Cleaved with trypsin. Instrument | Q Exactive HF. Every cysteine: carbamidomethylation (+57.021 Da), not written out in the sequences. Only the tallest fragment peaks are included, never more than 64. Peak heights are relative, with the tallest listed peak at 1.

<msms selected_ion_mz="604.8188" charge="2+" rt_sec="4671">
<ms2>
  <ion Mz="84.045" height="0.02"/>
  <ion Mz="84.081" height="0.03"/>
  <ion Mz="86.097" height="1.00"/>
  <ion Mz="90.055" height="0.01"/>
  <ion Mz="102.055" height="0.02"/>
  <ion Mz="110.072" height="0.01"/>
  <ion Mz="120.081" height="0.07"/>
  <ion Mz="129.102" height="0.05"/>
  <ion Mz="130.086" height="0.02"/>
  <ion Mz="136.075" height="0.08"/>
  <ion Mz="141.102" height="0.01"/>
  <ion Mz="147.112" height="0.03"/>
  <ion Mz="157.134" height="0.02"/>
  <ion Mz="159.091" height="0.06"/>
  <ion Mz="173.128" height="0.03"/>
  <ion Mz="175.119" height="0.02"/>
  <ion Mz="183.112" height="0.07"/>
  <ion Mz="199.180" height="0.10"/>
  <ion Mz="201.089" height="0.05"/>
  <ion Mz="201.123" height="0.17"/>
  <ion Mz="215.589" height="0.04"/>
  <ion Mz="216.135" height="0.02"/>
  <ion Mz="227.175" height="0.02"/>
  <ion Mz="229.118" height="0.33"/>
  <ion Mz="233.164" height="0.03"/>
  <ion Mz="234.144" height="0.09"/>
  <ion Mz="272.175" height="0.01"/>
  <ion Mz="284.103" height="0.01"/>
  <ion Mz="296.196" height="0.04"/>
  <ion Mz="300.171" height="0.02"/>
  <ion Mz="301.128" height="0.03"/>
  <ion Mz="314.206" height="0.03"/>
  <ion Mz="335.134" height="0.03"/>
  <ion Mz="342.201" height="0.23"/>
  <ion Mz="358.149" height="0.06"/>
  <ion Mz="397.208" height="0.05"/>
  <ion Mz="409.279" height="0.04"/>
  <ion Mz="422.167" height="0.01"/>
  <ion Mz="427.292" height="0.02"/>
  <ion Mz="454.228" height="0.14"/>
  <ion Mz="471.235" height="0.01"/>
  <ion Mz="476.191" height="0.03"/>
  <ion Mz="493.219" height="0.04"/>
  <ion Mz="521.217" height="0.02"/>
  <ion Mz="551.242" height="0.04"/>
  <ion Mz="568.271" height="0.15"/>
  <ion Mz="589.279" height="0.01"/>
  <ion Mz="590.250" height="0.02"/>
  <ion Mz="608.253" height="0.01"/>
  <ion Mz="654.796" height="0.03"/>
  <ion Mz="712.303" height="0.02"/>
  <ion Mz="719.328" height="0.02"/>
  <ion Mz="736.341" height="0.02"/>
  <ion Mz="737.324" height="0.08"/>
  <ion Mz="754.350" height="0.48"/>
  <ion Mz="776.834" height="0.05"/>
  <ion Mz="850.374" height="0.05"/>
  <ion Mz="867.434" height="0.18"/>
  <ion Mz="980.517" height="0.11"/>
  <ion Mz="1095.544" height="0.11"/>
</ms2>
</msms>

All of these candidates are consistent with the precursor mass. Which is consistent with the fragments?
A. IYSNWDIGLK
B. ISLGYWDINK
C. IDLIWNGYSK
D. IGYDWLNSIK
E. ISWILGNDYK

It is C, IDLIWNGYSK. Matched b and y ions by option: 2 for A, 4 for B, 11 for C, 2 for D and 3 for E.

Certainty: 0.99
Peak assignments: 84.081 is imm(K-NH3) | 86.097 is imm(L/I) | 129.102 is y1-H2O | 130.086 is y1-NH3 | 136.075 is imm(Y) | 147.112 is y1 | 159.091 is imm(W) | 199.180 is internal LI-CO | 201.123 is a2 | 216.135 is y2-H2O | 227.175 is internal LI | 229.118 is b2 | 234.144 is y2 | 272.175 is internal IW-CO | 300.171 is internal IW | 301.128 is internal WN | 314.206 is a3 | 335.134 is internal NGY | 342.201 is b3 | 358.149 is internal WNG | 397.208 is y3 | 422.167 is internal NGYS | 454.228 is y4 | 471.235 is internal IWNG | 521.217 is internal WNGY | 551.242 is y5-NH3 | 568.271 is y5 | 736.341 is y6-H2O | 737.324 is y6-NH3 | 754.350 is y6 | 867.434 is y7 | 980.517 is y8 | 1095.544 is y9